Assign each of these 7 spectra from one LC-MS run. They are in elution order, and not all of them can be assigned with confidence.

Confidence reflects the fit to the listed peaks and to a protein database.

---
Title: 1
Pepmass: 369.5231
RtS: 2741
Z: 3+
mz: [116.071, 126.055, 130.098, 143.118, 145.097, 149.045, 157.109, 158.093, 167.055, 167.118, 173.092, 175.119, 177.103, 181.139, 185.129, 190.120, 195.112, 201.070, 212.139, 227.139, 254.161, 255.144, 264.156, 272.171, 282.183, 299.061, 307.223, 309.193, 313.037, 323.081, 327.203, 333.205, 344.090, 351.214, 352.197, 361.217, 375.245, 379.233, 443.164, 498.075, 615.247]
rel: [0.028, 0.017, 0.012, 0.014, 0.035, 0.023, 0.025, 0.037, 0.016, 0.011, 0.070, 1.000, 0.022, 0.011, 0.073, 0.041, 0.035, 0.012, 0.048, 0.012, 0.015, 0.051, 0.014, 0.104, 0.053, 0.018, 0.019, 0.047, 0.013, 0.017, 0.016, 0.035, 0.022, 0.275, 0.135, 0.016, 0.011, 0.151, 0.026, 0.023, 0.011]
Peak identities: 185.129 -> y1 | 282.183 -> y2 | 379.233 -> y3 | 190.120 -> y3++ | 173.092 -> b2 | 615.247 -> b5 | 167.118 -> y1-H2O | 145.097 -> a2
Assignment: TAVC[+125.0477]DIPPR[+10.0083], uncertain

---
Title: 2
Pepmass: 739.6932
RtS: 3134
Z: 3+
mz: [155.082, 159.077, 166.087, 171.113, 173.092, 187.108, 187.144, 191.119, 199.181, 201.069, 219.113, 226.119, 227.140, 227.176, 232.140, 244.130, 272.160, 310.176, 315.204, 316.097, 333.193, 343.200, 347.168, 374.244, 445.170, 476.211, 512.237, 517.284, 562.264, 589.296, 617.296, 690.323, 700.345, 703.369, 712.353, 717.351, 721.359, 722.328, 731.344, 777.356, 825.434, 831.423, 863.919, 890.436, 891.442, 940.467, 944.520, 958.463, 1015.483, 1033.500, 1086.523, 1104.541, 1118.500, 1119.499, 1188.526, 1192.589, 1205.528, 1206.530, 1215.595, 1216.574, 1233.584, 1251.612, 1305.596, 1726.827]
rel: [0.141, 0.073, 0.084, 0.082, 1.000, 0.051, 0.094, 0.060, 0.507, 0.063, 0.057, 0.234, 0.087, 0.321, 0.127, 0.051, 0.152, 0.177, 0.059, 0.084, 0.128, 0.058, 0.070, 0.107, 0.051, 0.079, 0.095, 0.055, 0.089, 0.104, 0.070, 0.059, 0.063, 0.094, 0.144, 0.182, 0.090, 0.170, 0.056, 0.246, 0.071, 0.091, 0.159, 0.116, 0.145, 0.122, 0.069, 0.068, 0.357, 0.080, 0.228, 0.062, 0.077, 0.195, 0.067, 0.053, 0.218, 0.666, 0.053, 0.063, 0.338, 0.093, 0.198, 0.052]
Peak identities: 310.176 -> y2 | 512.237 -> y4 | 712.353 -> y6 | 825.434 -> y7 | 940.467 -> y8 | 1726.827 -> y14 | 863.919 -> y14++ | 173.092 -> b2 | 244.130 -> b3 | 343.200 -> b4 | 155.082 -> b2-H2O | 226.119 -> b3-H2O | 315.204 -> a4 | 272.160 -> TAV internal
Assignment: ATAVM[Oxidation]PDGQFK[GG]DISLSDYK isolated at M+1, secure
Explained intensity: 27%
Bond coverage: 9 of 18
Protein's organism: Homo sapiens

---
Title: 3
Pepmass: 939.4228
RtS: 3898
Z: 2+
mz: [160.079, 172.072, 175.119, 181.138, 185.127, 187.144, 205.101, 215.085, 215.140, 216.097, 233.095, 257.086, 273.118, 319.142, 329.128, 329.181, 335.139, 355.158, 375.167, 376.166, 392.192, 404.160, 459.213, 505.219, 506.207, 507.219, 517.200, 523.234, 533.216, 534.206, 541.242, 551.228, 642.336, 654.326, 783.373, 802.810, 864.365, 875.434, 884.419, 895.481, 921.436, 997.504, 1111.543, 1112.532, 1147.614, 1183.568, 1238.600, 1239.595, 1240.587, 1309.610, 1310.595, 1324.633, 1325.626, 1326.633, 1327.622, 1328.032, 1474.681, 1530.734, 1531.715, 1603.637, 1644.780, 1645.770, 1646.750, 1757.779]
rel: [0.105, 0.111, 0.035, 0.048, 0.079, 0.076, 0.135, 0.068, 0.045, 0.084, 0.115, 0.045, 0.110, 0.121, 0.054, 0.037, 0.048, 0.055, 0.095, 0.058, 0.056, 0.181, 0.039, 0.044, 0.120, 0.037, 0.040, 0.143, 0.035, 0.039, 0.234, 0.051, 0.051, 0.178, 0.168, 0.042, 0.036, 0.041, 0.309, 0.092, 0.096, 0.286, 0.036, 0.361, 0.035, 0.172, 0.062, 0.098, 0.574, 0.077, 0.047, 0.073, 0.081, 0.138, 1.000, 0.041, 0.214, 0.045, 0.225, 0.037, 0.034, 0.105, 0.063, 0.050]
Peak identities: 185.127 -> y1 | 541.242 -> y3 | 654.326 -> y4 | 783.373 -> y5 | 884.419 -> y6 | 997.504 -> y7 | 1112.532 -> y8 | 1183.568 -> y9 | 1240.587 -> y10 | 1327.622 -> y11 | 1474.681 -> y12 | 1531.715 -> y13 | 1645.770 -> y14 | 233.095 -> b2 | 404.160 -> b4 | 551.228 -> b5 | 523.234 -> y3-H2O | 1309.610 -> y11-H2O | 1310.595 -> y11-NH3 | 215.085 -> b2-H2O | 329.128 -> b3-H2O | 533.216 -> b5-H2O | 534.206 -> b5-NH3 | 205.101 -> a2 | 319.142 -> a3 | 376.166 -> a4 | 172.072 -> NG internal | 187.144 -> LT-CO internal | 215.140 -> LT internal | 216.097 -> TN internal | 273.118 -> TNG internal
Assignment: MTNGFSGADLTEIC[+125.0477]QR[+10.0083], probable
Protein's organism: Homo sapiens

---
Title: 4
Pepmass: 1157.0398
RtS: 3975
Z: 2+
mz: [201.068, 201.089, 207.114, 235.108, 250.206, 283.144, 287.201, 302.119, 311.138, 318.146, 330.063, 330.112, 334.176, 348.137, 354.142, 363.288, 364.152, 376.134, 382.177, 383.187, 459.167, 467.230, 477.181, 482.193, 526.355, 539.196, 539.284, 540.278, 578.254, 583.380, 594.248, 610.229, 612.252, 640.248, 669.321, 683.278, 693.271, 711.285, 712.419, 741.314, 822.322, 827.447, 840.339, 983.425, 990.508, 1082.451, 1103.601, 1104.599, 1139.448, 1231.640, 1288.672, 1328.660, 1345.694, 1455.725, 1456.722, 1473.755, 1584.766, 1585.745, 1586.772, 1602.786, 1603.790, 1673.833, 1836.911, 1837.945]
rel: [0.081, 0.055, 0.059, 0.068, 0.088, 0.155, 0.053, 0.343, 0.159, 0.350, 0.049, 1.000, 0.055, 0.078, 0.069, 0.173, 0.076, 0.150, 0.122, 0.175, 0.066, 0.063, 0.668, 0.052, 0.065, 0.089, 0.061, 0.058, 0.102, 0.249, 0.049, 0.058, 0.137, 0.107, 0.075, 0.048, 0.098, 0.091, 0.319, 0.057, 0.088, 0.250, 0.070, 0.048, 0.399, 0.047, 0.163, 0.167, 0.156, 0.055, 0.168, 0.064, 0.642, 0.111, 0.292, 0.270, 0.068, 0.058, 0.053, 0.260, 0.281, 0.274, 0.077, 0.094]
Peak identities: 250.206 -> y2 | 363.288 -> y3 | 526.355 -> y4 | 583.380 -> y5 | 712.419 -> y6 | 827.447 -> y7 | 990.508 -> y8 | 1103.601 -> y9 | 1288.672 -> y11 | 1345.694 -> y12 | 1473.755 -> y13 | 1602.786 -> y14 | 1673.833 -> y15 | 1836.911 -> y16 | 330.112 -> b2 | 477.181 -> b3 | 640.248 -> b4 | 711.285 -> b5 | 1328.660 -> y12-NH3 | 1456.722 -> y13-NH3 | 459.167 -> b3-H2O | 693.271 -> b5-H2O | 822.322 -> b6-H2O | 302.119 -> a2 | 612.252 -> a4 | 201.089 -> AE internal | 207.114 -> YA-CO internal | 235.108 -> YA internal | 283.144 -> FY-CO internal | 311.138 -> FY internal | 334.176 -> GYL internal | 348.137 -> C[+125.0477]F-CO internal | 364.152 -> YAE internal | 376.134 -> C[+125.0477]F internal | 382.177 -> FYA internal | 539.196 -> C[+125.0477]FY internal | 610.229 -> C[+125.0477]FYA internal | 1104.599 -> y9 isotope | 1603.790 -> y14 isotope
Assignment: TC[+125.0477]FYAEQGGQIYDEGYLVK[+4.0251], probable
Protein's organism: Homo sapiens

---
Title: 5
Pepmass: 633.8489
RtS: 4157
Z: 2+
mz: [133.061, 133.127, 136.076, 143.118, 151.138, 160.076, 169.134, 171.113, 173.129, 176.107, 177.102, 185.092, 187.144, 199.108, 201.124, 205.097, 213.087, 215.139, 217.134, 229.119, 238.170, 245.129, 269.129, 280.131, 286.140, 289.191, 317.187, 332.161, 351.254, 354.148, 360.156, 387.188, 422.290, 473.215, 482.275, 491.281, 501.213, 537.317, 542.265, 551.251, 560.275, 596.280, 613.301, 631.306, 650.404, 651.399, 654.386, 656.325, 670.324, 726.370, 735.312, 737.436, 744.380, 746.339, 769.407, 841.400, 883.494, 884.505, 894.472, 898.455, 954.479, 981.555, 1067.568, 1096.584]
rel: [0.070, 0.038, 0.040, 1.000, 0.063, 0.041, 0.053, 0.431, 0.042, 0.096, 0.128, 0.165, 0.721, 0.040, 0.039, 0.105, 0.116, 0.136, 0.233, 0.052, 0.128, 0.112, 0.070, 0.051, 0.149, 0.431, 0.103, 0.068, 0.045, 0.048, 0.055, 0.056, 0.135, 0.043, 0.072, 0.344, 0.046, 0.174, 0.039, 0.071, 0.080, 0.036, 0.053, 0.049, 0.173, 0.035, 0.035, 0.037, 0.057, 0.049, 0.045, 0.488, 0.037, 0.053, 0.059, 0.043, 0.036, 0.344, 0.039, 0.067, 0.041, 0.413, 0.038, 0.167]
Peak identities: 151.138 -> y1 | 238.170 -> y2 | 351.254 -> y3 | 422.290 -> y4 | 537.317 -> y5 | 650.404 -> y6 | 737.436 -> y7 | 884.505 -> y8 | 981.555 -> y9 | 491.281 -> y9++ | 1096.584 -> y10 | 171.113 -> b2 | 286.140 -> b3 | 133.127 -> y1-H2O | 482.275 -> y9-H2O++ | 143.118 -> a2 | 173.129 -> SL-CO internal | 185.092 -> DP-CO internal | 201.124 -> SL internal | 213.087 -> DP internal | 217.134 -> PF-CO internal | 229.119 -> ID internal | 245.129 -> PF internal | 332.161 -> PFS internal | 360.156 -> DPF internal | 387.188 -> SLDA internal | 560.275 -> PFSLD internal | 631.306 -> PFSLDA internal
Assignment: GIDPFSLDALSK[Label:2H(4)], secure
Explained intensity: 63%
Bond coverage: 10 of 11
Protein's organism: Homo sapiens

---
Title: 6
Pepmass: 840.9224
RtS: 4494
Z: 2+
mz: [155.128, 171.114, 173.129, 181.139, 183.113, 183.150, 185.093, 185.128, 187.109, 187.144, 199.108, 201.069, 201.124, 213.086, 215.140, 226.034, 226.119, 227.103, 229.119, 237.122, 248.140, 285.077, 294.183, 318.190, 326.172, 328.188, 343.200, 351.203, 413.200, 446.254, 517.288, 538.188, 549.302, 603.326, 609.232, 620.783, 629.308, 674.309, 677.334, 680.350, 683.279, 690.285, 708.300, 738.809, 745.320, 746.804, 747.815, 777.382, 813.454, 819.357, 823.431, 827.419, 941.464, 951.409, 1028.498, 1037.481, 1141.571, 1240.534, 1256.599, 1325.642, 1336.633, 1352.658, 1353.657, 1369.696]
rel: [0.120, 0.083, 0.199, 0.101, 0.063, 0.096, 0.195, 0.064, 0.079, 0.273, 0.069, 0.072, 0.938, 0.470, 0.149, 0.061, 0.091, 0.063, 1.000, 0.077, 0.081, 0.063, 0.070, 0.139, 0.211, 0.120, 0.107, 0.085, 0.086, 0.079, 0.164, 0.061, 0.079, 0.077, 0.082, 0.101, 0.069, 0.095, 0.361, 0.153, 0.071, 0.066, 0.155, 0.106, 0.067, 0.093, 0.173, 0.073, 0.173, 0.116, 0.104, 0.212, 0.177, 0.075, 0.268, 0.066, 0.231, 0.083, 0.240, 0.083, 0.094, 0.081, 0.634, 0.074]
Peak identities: 155.128 -> y1 | 318.190 -> y2 | 446.254 -> y3 | 517.288 -> y4 | 680.350 -> y5 | 827.419 -> y6 | 941.464 -> y7 | 1028.498 -> y8 | 1141.571 -> y9 | 1256.599 -> y10 | 1353.657 -> y11 | 677.334 -> y11++ | 229.119 -> b2 | 328.188 -> b3 | 1336.633 -> y11-NH3 | 201.124 -> a2 | 185.093 -> PD-CO internal | 213.086 -> PD internal | 326.172 -> PDL internal
Assignment: DLVPDLSNFYAQYK[Label:13C(6)15N(2)], secure
Explained intensity: 58%
Bond coverage: 12 of 13
Protein's organism: Homo sapiens

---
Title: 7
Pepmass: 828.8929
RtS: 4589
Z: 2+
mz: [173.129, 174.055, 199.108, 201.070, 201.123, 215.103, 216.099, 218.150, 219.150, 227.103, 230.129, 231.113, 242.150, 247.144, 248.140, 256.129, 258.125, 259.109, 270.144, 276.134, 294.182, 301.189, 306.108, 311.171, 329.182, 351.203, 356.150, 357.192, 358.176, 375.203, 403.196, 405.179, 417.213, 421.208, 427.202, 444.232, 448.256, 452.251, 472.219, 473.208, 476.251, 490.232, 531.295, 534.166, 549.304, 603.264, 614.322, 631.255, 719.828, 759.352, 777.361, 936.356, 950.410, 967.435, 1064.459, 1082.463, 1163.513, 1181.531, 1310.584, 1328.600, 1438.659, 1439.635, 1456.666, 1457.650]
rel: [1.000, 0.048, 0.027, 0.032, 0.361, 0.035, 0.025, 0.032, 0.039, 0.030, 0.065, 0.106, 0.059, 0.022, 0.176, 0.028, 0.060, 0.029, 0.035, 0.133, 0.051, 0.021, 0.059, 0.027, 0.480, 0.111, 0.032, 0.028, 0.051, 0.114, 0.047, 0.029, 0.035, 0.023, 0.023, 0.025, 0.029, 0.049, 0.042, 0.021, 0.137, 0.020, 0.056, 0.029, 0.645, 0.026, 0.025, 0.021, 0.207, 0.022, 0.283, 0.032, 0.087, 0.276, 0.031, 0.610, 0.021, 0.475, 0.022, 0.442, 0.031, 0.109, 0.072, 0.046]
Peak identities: 294.182 -> y2 | 351.203 -> y3 | 452.251 -> y4 | 549.304 -> y5 | 777.361 -> y6 | 967.435 -> y7 | 1082.463 -> y8 | 1181.531 -> y9 | 1328.600 -> y10 | 1456.666 -> y11 | 201.123 -> b2 | 329.182 -> b3 | 476.251 -> b4 | 531.295 -> y5-H2O | 759.352 -> y6-H2O | 950.410 -> y7-NH3 | 1064.459 -> y8-H2O | 1163.513 -> y9-H2O | 1310.584 -> y10-H2O | 1438.659 -> y11-H2O | 1439.635 -> y11-NH3 | 719.828 -> y11-H2O++ | 311.171 -> b3-H2O | 173.129 -> a2 | 301.189 -> a3 | 448.256 -> a4 | 199.108 -> PT internal | 215.103 -> VD internal | 219.150 -> FV-CO internal | 242.150 -> IQ internal | 247.144 -> FV internal | 248.140 -> QF-CO internal | 256.129 -> PTG internal | 276.134 -> QF internal | 306.108 -> DW[+3.9949] internal | 375.203 -> QFV internal | 403.196 -> PTGF internal | 405.179 -> VDW[+3.9949] internal | 490.232 -> QFVD internal | 534.166 -> DW[+3.9949]C[+125.0477] internal
Assignment: SIQFVDW[+3.9949]C[+125.0477]PTGFK, uncertain

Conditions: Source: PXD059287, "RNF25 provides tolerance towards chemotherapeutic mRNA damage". The analysed material came from Homo sapiens. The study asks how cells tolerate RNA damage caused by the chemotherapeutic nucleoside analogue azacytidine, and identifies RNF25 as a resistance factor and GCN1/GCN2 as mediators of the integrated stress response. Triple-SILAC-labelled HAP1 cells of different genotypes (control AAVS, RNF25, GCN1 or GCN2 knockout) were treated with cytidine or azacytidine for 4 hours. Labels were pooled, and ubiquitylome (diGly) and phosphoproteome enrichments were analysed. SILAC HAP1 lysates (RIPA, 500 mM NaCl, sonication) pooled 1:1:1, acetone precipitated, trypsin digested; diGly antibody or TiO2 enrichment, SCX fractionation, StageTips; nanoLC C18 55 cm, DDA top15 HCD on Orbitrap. The sample: strain: HAP1; material: cells; dose: 5 µM; time: 4 hours; extract: diGly (ubiquitin remnant) peptide enrichment. Digestion: trypsin. For these measurements the instrument was Q Exactive Plus and fragmentation was done by HCD.